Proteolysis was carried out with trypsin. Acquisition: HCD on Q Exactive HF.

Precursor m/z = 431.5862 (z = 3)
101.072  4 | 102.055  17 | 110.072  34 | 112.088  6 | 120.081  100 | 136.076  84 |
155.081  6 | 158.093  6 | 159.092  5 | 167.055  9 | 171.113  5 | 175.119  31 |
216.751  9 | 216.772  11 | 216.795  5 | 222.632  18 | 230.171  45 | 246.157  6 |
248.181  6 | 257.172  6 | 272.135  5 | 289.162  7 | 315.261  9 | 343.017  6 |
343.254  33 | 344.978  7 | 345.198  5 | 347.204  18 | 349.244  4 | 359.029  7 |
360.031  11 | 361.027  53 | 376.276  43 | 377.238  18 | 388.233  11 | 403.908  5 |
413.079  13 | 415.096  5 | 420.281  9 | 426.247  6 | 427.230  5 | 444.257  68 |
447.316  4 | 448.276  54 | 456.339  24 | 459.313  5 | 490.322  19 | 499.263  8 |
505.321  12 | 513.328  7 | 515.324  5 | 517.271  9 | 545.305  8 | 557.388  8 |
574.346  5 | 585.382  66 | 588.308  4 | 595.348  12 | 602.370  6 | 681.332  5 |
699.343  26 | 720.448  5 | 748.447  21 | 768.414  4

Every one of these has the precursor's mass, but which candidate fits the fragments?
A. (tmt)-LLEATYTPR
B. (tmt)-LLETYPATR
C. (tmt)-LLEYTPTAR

C; (tmt)-LLEYTPTAR. b and y ions matched: 4 for A, 7 for B and 10 for C.

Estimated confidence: confident, 99%
Ion assignments: 136.076 -> imm(Y), 444.257 -> y_4, 585.382 -> b_3, 230.171 -> intact tag, 343.254 -> b_1, 175.119 -> y_1, 456.339 -> b_2, 748.447 -> b_4, 222.632 -> y_4^2, 347.204 -> y_3, 102.055 -> imm(E), 315.261 -> a_1, 545.305 -> y_5, 557.388 -> a_3, 112.088 -> imm(R-17), 158.093 -> y_1-17, 246.157 -> y_2, 426.247 -> y_4-18, 720.448 -> a_4, 427.230 -> y_4-17